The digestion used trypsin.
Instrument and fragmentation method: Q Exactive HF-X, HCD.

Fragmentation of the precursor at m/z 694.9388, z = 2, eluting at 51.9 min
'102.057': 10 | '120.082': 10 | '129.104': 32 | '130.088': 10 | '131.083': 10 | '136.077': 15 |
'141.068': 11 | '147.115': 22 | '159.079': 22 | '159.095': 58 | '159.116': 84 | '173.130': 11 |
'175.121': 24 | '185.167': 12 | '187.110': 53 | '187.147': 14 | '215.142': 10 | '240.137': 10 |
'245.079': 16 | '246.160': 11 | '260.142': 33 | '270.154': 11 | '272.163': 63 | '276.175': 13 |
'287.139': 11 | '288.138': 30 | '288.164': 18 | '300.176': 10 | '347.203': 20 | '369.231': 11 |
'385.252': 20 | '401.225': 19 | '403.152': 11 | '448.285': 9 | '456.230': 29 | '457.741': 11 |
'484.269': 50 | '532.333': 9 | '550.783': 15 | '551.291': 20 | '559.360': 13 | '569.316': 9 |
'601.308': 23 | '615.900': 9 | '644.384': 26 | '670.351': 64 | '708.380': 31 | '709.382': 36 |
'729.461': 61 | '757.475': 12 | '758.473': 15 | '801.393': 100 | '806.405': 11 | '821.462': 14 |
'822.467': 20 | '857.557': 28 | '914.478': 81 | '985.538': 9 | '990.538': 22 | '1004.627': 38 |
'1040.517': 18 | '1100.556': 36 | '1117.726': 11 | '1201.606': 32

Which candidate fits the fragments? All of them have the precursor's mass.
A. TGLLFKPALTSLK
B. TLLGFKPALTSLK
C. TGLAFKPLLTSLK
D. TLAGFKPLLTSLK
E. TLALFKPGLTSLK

A

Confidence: 99%
Marked peaks: 120.082 F immonium, 129.104 y1-H2O+, 130.088 y1-NH3+, 131.083 a2+, 141.068 b2-H2O+, 147.115 y1+, 159.079 b2+, 272.163 b3+, 385.252 b4+, 448.285 y4+, 559.360 y10++, 615.900 y11++, 729.461 y7+, 757.475 b7+, 857.557 y8+, 1004.627 y9+, 1117.726 y10+
Probably mixed in: SVTWLMWHTAR, charge 2, m/z 694.37; its peaks: 175.121 y1+, 187.110 b2+, 246.160 y2+, 484.269 y4+, 670.351 y5+, 801.393 y6+, 914.478 y7+, 1100.556 y8+, 1201.606 y9+